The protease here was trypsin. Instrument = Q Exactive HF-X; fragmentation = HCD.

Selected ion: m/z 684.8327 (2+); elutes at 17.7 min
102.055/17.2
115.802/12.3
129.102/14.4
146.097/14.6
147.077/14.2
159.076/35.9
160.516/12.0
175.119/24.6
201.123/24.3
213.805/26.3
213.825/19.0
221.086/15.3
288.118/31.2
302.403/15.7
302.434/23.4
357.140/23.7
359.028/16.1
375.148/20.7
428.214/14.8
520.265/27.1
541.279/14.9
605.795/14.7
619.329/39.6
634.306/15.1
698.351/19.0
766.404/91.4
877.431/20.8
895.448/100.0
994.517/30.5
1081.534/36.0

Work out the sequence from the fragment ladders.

Neutral mass 1367.651 Da (precursor m/z 684.8327, 2+).

For the y series, read from the C-terminus and start from water plus a proton (19.018):
y1 175.119: +156.101 = R
y? 520.265: +345.146 = an open gap
y? 619.329: +99.064 = V
y? 766.404: +147.075 = F
y? 895.448: +129.044 = E
y? 994.517: +99.069 = V
y? 1081.534: +87.017 = S
MH+ minus the last y ion: 287.12 = a gap that fits M + R, or T + W (order open)

b ions in order from the N-terminus, measured from a proton (1.007):
b2 159.076: +158.069 = a gap that fits A + S, or G + T (order open)
b3 288.118: +129.042 = E
b4 375.148: +87.030 = S

That gives [158.069]ESVEFV[345.146]R; these steps do not settle the rest.

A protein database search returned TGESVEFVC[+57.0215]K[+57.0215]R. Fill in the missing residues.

- TG: calculated 158.069, observed 158.069
- C[+57.0215]K[+57.0215]: calculated 345.147, observed 345.146
Total: 1367.650 Da calculated, 1367.651 Da from the precursor.

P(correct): 0.90
Annotation: 102.055 is immonium E, 159.076 is b2, 175.119 is y1, 288.118 is b3, 357.140 is b4-H2O, 375.148 is b4, 520.265 is y3, 541.279 is y8++, 605.795 is y9++, 619.329 is y4, 634.306 is y10++, 766.404 is y5, 877.431 is y6-H2O, 895.448 is y6, 994.517 is y7, 1081.534 is y8